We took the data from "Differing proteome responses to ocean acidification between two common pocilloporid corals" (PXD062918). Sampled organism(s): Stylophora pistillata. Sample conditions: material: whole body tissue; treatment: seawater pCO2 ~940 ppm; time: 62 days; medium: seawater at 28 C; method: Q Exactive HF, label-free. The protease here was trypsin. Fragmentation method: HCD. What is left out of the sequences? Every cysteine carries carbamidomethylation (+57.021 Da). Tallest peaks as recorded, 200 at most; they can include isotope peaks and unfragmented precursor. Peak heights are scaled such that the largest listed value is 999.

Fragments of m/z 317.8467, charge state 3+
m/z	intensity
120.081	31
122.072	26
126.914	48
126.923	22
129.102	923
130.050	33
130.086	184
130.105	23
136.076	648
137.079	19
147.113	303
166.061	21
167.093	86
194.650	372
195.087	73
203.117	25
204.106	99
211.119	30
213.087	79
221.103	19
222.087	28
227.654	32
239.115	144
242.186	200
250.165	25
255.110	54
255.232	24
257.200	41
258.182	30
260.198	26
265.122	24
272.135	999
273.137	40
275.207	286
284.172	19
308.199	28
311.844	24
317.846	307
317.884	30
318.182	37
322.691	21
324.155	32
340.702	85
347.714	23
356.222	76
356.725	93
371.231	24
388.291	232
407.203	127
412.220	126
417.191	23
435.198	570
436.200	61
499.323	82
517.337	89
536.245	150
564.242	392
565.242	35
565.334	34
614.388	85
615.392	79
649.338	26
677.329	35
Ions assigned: 147.113 y1 +K; 275.207 y2 +K; 388.291 y3 +L; 194.650 y3++; 517.337 y4 +E; 340.702 y5++ +Y; 272.135 b2 +RD; 435.198 b3 +Y; 564.242 b4 +E; 677.329 b5 +L; 129.102 y1-H2O; 130.086 y1-NH3; 258.182 y2-NH3; 499.323 y4-H2O; 250.165 y4-H2O++; 255.110 b2-NH3; 417.191 b3-H2O; 407.203 a3; 536.245 a4; 311.844 parent-H2O+++; 317.846 parent+++; 242.186 int. LK; 371.231 int. ELK; 136.076 imm(Y); 130.105 y1-H2O iso1; 137.079 imm(Y) iso1; 273.137 b2 iso1; 318.182 parent+++ iso1; 436.200 b3 iso1; 565.242 b4 iso1
Potential peptides:
- RDYELKK	very strong, 99%
Molecular formula: C42H70N12O13
Bond coverage: 5 of 6
Source protein: Flotillin-1 (Flo-1, A0A2B4SGY9)
Residues: 216-222
Organism: Stylophora pistillata
Observed mass: 950.518 Da
Residues whose order the peaks leave open: R1-D2